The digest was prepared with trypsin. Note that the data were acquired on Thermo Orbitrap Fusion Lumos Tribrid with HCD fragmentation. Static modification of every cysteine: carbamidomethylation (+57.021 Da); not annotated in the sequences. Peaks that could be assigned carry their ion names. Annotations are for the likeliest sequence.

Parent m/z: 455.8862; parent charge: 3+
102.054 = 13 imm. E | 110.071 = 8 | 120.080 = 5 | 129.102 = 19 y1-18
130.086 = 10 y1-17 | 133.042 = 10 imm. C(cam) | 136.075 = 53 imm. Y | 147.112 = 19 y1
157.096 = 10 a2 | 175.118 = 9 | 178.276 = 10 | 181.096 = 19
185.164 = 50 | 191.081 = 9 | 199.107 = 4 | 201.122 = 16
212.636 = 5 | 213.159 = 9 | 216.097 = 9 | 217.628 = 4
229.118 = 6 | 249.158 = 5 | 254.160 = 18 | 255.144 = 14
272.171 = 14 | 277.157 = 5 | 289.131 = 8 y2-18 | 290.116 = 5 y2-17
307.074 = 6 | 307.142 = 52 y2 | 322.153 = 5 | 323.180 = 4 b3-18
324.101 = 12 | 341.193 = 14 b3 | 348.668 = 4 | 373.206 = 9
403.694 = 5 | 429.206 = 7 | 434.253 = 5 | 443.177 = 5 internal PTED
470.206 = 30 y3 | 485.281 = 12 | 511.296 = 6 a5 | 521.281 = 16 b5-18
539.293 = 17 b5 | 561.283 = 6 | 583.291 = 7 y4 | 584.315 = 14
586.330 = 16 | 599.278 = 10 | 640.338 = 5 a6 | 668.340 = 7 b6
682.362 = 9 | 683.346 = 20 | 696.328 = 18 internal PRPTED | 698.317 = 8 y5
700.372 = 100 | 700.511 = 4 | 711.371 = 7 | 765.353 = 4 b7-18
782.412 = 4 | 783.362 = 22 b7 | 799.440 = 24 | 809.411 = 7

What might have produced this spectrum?
SPRPTEDLYCK 0.99

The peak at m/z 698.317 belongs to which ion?
mz=698.317; ion=y5; description=the last 5 residues (DLYCK), charge 1+

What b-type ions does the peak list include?
b3, b5, b6 and b7.

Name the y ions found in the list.
y1, y2, y3, y4 and y5.

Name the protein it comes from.
Laminin subunit alpha-5 (LAMA5, O15230), residues 73 to 83.